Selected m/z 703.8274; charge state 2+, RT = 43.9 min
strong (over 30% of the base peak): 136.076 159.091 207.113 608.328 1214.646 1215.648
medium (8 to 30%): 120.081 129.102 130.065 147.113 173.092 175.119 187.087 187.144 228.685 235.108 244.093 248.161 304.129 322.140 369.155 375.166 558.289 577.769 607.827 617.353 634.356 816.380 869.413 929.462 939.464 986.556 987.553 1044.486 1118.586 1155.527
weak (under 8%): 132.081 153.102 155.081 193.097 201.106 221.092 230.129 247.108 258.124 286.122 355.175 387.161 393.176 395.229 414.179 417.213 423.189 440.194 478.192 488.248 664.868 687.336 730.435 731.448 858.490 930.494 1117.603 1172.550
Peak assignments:
147.113,y(1)
248.161,y(2)
395.229,y(3)
558.289,y(4)
687.336,y(5)
816.380,y(6)
929.462,y(7)
1044.486,y(8)
1172.550,y(9)
235.108,b(2)
478.192,b(4)
129.102,y(1)-H2O
1155.527,y(9)-NH3
577.769,y(9)-H2O^2
207.113,a(2)
120.081,imm F
136.076,imm Y
Likeliest peptide: SFQDIEEYFTK
Probability: 0.99
Close rivals: none in contention
Mods: none; Molecular formula: C65H91N13O22; Calculated mass: 1405.6402 Da; Intensity explained: 29%; Backbone bonds with an ion: 9 of 10; Residues the ladder does not order: S1-F2

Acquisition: Protease: trypsin. Mass spectrometer: Q Exactive HF. Fragmentation method: HCD.